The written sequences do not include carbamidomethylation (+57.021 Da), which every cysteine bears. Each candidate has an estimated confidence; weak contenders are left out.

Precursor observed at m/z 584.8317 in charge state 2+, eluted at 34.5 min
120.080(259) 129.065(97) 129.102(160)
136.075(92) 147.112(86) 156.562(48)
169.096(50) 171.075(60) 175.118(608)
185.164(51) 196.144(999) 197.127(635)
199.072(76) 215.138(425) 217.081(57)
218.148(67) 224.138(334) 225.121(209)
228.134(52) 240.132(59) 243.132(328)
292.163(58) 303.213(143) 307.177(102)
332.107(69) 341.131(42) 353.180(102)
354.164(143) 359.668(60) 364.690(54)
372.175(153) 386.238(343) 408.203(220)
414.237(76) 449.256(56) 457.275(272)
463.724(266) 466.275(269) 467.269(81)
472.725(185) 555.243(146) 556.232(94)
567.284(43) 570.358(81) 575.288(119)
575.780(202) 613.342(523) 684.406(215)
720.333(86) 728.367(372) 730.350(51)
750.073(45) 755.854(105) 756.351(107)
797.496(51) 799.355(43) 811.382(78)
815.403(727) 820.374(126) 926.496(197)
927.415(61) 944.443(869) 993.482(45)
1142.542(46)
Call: LEELNIAPAAK
Conf.: 99%
Modifications: none | Error: -0.9 ppm | Explained intensity: 21% | Backbone bonds with an ion: 8 of 10 | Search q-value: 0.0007 | Protein's organism: Caenorhabditis elegans
Marked peaks:
120.080(259)[n/a] 129.065(97)[n/a] 129.102(160)[y1-H2O]
136.075(92)[n/a] 147.112(86)[y1] 156.562(48)[n/a]
169.096(50)[n/a] 171.075(60)[n/a] 175.118(608)[n/a]
185.164(51)[n/a] 196.144(999)[n/a] 197.127(635)[n/a]
199.072(76)[n/a] 215.138(425)[a2] 217.081(57)[n/a]
218.148(67)[y2] 224.138(334)[n/a] 225.121(209)[b2-H2O]
228.134(52)[n/a] 240.132(59)[n/a] 243.132(328)[b2]
292.163(58)[n/a] 303.213(143)[n/a] 307.177(102)[n/a]
332.107(69)[n/a] 341.131(42)[n/a] 353.180(102)[n/a]
354.164(143)[b3-H2O] 359.668(60)[n/a] 364.690(54)[n/a]
372.175(153)[b3] 386.238(343)[y4] 408.203(220)[n/a]
414.237(76)[n/a] 449.256(56)[n/a] 457.275(272)[y5]
463.724(266)[n/a] 466.275(269)[n/a] 467.269(81)[n/a]
472.725(185)[n/a] 555.243(146)[n/a] 556.232(94)[n/a]
567.284(43)[n/a] 570.358(81)[y6] 575.288(119)[n/a]
575.780(202)[n/a] 613.342(523)[n/a] 684.406(215)[y7]
720.333(86)[n/a] 728.367(372)[n/a] 730.350(51)[n/a]
750.073(45)[n/a] 755.854(105)[n/a] 756.351(107)[n/a]
797.496(51)[y8] 799.355(43)[n/a] 811.382(78)[n/a]
815.403(727)[n/a] 820.374(126)[n/a] 926.496(197)[n/a]
927.415(61)[n/a] 944.443(869)[n/a] 993.482(45)[n/a]
1142.542(46)[n/a]

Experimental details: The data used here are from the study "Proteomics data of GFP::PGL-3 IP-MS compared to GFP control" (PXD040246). Organism: Caenorhabditis elegans. Proteins were subjected to digestion with trypsin. Which instrument and fragmentation? Orbitrap Exploris 480 and HCD.